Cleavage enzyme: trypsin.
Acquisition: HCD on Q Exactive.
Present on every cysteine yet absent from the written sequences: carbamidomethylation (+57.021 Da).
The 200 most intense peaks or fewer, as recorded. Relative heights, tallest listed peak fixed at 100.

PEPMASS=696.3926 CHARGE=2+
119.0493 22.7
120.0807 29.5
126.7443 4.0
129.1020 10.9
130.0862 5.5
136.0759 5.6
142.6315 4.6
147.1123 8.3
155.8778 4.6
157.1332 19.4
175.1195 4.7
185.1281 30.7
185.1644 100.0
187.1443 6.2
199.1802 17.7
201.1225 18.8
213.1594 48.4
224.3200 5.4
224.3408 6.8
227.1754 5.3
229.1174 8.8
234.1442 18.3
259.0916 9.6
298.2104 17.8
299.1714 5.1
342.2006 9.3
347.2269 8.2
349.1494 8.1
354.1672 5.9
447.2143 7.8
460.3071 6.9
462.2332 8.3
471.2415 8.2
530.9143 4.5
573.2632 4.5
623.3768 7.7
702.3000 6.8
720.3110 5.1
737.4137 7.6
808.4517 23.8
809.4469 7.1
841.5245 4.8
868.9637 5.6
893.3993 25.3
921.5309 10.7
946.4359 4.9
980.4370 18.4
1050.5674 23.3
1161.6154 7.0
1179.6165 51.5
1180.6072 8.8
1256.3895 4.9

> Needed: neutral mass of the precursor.
Evaluating 2 × (m/z − 1.00728) gives 1390.771 Da.

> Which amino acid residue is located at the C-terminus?
K (lysine).

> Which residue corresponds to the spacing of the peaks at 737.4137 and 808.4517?
The spacing comes out at 71.0380. That corresponds to alanine (A), residue mass 71.0371.

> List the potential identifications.
IVEEIANYLISK 0.99

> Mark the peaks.
  147.1123 y1
  234.1442 y2
  347.2269 y3
  460.3071 y4
  623.3768 y5
  737.4137 y6
  808.4517 y7
  921.5309 y8
  1050.5674 y9
  1179.6165 y10
  213.1594 b2
  342.2006 b3
  471.2415 b4
  129.1020 y1-H2O
  130.0862 y1-NH3
  1161.6154 y10-H2O
  185.1644 a2
  157.1332 int. IA-CO
  185.1281 int. IA
  199.1802 int. LI-CO
  201.1225 int. IS
  227.1754 int. LI
  229.1174 int. VE
  259.0916 int. EE
  299.1714 int. IAN
  349.1494 int. ANY
  462.2332 int. IANY
  136.0759 imm(Y)

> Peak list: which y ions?
y1, y2, y3, y4, y5, y6, y7, y8, y9 and y10.